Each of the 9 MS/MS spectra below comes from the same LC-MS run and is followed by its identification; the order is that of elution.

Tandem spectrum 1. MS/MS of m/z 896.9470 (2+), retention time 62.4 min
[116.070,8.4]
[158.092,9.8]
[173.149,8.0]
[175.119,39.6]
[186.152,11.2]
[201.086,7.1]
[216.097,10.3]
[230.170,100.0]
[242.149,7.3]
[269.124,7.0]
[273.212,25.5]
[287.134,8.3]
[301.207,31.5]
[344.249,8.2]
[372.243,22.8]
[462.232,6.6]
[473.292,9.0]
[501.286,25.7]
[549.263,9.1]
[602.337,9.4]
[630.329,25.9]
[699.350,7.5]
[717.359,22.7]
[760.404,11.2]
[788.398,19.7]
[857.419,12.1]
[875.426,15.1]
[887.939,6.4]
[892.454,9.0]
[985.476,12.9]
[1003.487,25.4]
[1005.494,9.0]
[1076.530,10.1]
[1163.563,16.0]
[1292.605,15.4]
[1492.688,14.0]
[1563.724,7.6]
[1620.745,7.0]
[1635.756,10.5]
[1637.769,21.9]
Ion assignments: 230.170: cleaved tag, 175.119: y1, 301.207: b1, 630.329: b4, 501.286: b3, 273.212: a1, 1003.487: b8, 372.243: b2, 717.359: b5, 788.398: b6, 1163.563: y11, 1292.605: y12, 875.426: b7, 1492.688: y14, 985.476: b8-H2O, 857.419: b7-H2O, 760.404: a6, 216.097: internal SQ, 1076.530: y10, 158.092: y1-NH3, 602.337: a4, 549.263: y5, 1005.494: y9, 473.292: a3, 287.134: y2-NH3, 344.249: a2, 699.350: b5-H2O, 242.149: internal QI, 201.086: internal AE, 462.232: y4, 887.939: precursor-H2O^2+
Assignment: [+229.1629]-AAEESASQIQSSAQ[+0.9840]R, near certain, 99%
Chemical formula: C69[13C]4H122N21[15N]O30

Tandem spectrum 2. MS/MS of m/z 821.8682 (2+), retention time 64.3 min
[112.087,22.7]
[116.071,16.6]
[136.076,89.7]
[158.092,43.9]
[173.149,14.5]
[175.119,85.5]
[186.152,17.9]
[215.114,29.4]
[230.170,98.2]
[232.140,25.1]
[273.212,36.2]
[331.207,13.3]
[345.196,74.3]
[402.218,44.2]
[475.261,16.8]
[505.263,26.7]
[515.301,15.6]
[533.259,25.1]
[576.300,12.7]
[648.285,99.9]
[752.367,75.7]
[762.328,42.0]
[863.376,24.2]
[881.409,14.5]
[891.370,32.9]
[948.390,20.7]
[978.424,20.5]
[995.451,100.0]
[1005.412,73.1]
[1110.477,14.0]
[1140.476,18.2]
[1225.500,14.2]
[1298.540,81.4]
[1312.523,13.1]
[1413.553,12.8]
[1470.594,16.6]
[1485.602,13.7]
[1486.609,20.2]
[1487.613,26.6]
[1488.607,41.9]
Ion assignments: 995.451: y10, 648.285: b4, 230.170: cleaved tag, 136.076: imm(Y), 175.119: y1, 1298.540: y13, 752.367: y8, 345.196: b1, 1005.412: b8, 402.218: b2, 158.092: y1-NH3, 762.328: b5, 891.370: b6, 215.114: y2-NH3, 505.263: a3, 232.140: y2, 533.259: b3, 863.376: a6, 112.087: imm(R-NH3), 948.390: b7, 978.424: y10-NH3, 475.261: y5, 881.409: y9, 1225.500: b10, 1110.477: y11, 331.207: y3, 1312.523: b11
Assignment: [+229.1629]-DGMDNQ[+0.9840]GGYGSVGR, near certain, 99%
Chemical formula: C63[13C]4H104N19[15N]O26S

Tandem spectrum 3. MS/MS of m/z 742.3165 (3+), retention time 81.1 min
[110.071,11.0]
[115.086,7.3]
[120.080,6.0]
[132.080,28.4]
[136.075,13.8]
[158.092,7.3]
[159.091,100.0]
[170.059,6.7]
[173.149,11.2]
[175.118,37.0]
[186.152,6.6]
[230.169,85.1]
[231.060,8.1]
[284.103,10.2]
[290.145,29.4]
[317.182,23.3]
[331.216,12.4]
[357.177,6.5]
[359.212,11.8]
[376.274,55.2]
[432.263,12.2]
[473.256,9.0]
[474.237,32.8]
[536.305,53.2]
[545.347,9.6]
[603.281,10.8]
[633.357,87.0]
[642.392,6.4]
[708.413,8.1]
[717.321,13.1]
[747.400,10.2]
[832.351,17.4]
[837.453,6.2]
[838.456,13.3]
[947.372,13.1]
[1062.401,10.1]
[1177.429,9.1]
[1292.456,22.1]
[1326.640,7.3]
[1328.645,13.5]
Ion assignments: 159.091: imm(W), 633.357: y3, 230.169: cleaved tag, 376.274: y1, 536.305: y2, 474.237: b2, 317.182: y3^2+, 1292.456: b9, 832.351: b5, 947.372: b6, 717.321: b4, 331.216: a1, 359.212: b1, 603.281: b3, 747.400: y4, 1062.401: b7, 1177.429: b8, 231.060: internal DD
Assignment: [+229.1629]-Q[+0.9840]DENDDDDDWNPC[+57.0215]K[+229.1629], near certain, 99%
Chemical formula: C85[13C]8H135N21[15N]2O38S

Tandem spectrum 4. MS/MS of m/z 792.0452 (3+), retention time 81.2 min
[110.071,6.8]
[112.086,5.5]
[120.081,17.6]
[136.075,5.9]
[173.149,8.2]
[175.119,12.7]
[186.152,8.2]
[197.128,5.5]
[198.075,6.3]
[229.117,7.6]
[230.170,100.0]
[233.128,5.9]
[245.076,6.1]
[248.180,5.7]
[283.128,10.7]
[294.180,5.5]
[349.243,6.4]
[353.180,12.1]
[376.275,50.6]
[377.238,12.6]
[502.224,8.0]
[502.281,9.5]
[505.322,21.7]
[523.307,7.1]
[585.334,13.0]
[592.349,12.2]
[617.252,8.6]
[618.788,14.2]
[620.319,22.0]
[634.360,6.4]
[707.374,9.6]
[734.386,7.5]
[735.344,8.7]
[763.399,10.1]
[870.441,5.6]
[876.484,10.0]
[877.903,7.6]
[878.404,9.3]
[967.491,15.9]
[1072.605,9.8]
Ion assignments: 230.170: cleaved tag, 376.275: y1, 620.319: b3, 505.322: y2, 120.081: imm(F), 618.788: b8^2+, 377.238: b1, 878.404: b12^2+ isotope, 735.344: b4, 502.224: internal DRTE, 877.903: b12^2+, 734.386: y4, 349.243: a1, 112.086: imm(R-NH3)
Assignment: [+229.1629]-FQN[+0.9840]DRTEDEQFNDEK[+229.1629], very likely, 90% / [+229.1629]-FQ[+0.9840]NDRTEDEQFNDEK[+229.1629], long shot, 10%
These differ only in where the modification sits.
Chemical formula: C95[13C]8H154N24[15N]2O38

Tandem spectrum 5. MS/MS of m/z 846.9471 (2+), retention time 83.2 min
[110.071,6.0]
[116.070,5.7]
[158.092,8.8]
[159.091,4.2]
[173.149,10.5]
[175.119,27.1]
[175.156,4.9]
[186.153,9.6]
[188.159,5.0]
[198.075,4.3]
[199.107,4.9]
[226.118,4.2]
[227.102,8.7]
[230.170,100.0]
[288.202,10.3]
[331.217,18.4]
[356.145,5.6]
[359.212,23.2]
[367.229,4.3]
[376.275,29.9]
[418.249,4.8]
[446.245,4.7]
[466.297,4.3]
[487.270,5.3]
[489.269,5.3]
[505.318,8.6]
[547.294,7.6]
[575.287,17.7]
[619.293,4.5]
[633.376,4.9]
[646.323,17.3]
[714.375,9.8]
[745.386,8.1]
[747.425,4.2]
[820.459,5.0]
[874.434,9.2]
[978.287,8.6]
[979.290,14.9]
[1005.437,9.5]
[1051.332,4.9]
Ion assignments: 230.170: cleaved tag, 376.275: y1, 359.212: b1, 331.217: a1, 575.287: b3, 646.323: b4, 874.434: b6, 505.318: y2, 745.386: b5, 547.294: a3, 633.376: y3, 418.249: a2, 446.245: b2, 159.091: imm(W)
Assignment: [+229.1629]-ESEAVEWQQ[+0.9840]K[+229.1629], very likely, 95%
Chemical formula: C69[13C]8H119N15[15N]2O25

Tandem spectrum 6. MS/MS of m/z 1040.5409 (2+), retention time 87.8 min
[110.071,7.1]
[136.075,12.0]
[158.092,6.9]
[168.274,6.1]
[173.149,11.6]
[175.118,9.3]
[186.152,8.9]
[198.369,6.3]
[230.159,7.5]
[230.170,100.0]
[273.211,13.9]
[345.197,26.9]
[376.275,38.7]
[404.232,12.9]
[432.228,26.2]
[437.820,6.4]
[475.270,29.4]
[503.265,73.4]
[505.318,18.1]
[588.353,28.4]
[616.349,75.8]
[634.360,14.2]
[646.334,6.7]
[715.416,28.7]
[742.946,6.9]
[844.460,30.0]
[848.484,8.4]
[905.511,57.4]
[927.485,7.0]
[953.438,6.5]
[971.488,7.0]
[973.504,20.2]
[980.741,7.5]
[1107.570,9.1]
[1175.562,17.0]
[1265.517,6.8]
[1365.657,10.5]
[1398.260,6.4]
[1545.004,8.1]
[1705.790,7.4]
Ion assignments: 230.170: cleaved tag, 616.349: b4, 503.265: b3, 905.511: y6, 376.275: y1, 844.460: b6, 475.270: a3, 715.416: b5, 588.353: a4, 345.197: b1, 432.228: b2, 973.504: b7, 505.318: y2, 1175.562: b9, 634.360: y3, 404.232: a2, 1365.657: y10, 1107.570: y8, 848.484: y5
Assignment: [+229.1629]-DSALVEESN[+0.9840]GTLEEK[+229.1629], near certain, 99%
Chemical formula: C82[13C]8H148N18[15N]2O35

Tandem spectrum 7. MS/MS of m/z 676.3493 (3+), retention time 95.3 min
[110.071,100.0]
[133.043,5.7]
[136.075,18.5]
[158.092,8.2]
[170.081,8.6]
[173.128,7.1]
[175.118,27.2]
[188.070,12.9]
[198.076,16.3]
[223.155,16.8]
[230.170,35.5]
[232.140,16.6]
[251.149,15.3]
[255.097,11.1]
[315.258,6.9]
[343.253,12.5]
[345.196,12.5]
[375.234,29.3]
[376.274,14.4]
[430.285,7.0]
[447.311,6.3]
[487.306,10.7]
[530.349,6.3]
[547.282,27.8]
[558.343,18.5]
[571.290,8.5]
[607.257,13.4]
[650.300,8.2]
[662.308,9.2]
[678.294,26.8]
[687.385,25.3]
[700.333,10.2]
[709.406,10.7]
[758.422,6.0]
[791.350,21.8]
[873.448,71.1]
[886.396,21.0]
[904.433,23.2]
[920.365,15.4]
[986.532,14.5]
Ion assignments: 110.071: imm(H), 873.448: b7, 230.170: cleaved tag, 375.234: y3, 547.282: y5, 175.118: y1, 687.385: b5, 904.433: y8, 791.350: y7, 558.343: b4, 223.155: internal LH-CO, 251.149: internal LH, 986.532: b8, 343.253: b1, 487.306: b3, 662.308: y6, 158.092: y1-NH3, 430.285: b2, 315.258: a1, 530.349: a4, 758.422: b6
Assignment: [+229.1629]-LSGAQ[+0.9840]ADLHIEDGDSIR, near certain, 99%
Chemical formula: C82[13C]4H140N23[15N]O32

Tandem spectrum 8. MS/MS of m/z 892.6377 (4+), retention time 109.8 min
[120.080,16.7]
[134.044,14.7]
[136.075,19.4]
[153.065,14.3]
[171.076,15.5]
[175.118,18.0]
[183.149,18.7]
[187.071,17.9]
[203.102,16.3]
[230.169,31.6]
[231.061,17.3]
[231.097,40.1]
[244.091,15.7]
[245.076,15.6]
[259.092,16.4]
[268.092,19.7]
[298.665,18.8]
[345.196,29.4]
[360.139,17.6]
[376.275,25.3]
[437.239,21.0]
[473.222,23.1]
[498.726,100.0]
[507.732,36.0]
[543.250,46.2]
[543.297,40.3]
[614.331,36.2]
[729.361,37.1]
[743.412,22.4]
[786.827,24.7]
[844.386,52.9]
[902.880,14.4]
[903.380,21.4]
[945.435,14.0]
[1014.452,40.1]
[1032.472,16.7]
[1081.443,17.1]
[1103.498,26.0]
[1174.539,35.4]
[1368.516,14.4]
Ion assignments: 844.386: b6, 543.297: b3, 1014.452: b8-H2O, 729.361: b5, 614.331: b4, 1174.539: b10, 230.169: cleaved tag, 345.196: b1, 1103.498: b9, 903.380: y16^2+ isotope, 437.239: internal PPLE, 360.139: internal TEE, 1081.443: y9, 1032.472: b8, 134.044: y1, 1368.516: y12, 902.880: y16^2+, 945.435: b7
Assignment: [+229.1629]-DPTADDTSAAVTEEMPPLEGDDDTSRMEEVD, very likely, 90%
Chemical formula: C141[13C]4H228N35[15N]O64S2

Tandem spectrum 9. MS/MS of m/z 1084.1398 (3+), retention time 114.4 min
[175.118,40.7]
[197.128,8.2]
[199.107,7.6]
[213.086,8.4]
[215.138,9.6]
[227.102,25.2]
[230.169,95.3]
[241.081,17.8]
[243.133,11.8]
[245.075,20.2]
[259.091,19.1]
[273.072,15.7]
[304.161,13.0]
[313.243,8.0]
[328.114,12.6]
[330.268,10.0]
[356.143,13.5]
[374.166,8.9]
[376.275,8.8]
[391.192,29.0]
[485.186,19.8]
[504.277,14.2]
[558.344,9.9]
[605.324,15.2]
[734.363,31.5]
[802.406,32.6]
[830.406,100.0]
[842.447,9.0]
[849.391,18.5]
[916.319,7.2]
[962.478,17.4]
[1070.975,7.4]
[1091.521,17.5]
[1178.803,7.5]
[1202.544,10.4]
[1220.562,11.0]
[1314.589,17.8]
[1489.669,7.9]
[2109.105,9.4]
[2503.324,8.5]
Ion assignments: 830.406: b5, 230.169: cleaved tag, 175.118: y1, 734.363: y6, 391.192: y3, 227.102: internal PE, 245.075: internal ED, 485.186: internal PEEE, 259.091: internal EE, 849.391: y7, 1314.589: b9, 241.081: internal EE-H2O, 1091.521: y9, 962.478: y8, 605.324: y5, 504.277: y4, 356.143: internal PEE, 304.161: y2, 243.133: internal EL, 1220.562: y10, 1202.544: y10-H2O, 215.138: internal TL, 374.166: y3-NH3, 197.128: internal TL-H2O, 199.107: internal PE-CO
Assignment: [+229.1629]-GDAEK[+100.0160]PEEELEEDDDEELDETLSER, very likely, 90%
Chemical formula: C129[13C]4H205N30[15N]O63

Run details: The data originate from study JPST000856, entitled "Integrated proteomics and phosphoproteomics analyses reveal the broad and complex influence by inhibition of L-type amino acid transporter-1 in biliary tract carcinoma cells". The sample analysed here came from Homo sapiens. Recorded for this sample: strain: HuCCT1; material: biliary tract cancer cells; extract: whole proteome. Protease: trypsin. The experiment used Q Exactive as its mass spectrometer.